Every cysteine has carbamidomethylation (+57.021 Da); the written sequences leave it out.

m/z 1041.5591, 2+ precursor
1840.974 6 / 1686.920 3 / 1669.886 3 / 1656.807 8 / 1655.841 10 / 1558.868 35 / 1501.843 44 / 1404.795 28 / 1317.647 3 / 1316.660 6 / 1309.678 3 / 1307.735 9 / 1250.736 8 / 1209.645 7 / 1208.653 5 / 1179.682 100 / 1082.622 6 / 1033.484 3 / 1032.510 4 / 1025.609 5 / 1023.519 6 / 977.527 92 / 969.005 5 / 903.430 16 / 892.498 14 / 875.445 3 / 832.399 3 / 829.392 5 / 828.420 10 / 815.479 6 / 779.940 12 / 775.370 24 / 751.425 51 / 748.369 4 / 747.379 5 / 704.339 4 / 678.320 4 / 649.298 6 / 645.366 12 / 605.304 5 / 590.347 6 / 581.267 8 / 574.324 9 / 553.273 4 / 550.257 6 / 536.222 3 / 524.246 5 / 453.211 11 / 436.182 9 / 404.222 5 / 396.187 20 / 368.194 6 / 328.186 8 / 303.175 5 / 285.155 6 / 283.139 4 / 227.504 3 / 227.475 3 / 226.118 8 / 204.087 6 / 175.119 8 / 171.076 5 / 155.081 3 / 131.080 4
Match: GAP[Oxidation]GPQGPPGAPGPLGIAGLTGAR, 55%; or GAPGP[Oxidation]QGPPGAPGPLGIAGLTGAR, 10%
Ion assignments, assuming the first:
* 155.081 = int GP
* 171.076 = int P[Oxidation]G
* 175.119 = y1
* 226.118 = int PQ
* 283.139 = int GPQ
* 303.175 = y3
* 368.194 = a5
* 396.187 = b5
* 404.222 = y4
* 453.211 = int P[Oxidation]GPQG
* 524.246 = b6
* 550.257 = int P[Oxidation]GPQGP
* 553.273 = a7
* 574.324 = y6
* 581.267 = b7
* 590.347 = y13^2
* 645.366 = y7
* 678.320 = b8
* 747.379 = a9
* 751.425 = y17^2
* 775.370 = b9
* 779.940 = y18^2
* 815.479 = y9
* 832.399 = b10
* 892.498 = y20^2
* 903.430 = b11
* 969.005 = y22-17^2
* 977.527 = y22^2
* 1025.609 = y11
* 1082.622 = y12
* 1179.682 = y13
* 1250.736 = y14
* 1307.735 = y15
* 1404.795 = y16
* 1501.843 = y17
* 1558.868 = y18
* 1669.886 = y19-17
* 1686.920 = y19
* 1840.974 = y21

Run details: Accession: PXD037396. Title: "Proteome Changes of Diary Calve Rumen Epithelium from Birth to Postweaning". Sample organism: Bos taurus. Sample details: strain: Holstein; material: rumen epithelium. Proteins were proteolysed with trypsin. Fragment spectra were generated by HCD and measured on Q Exactive HF.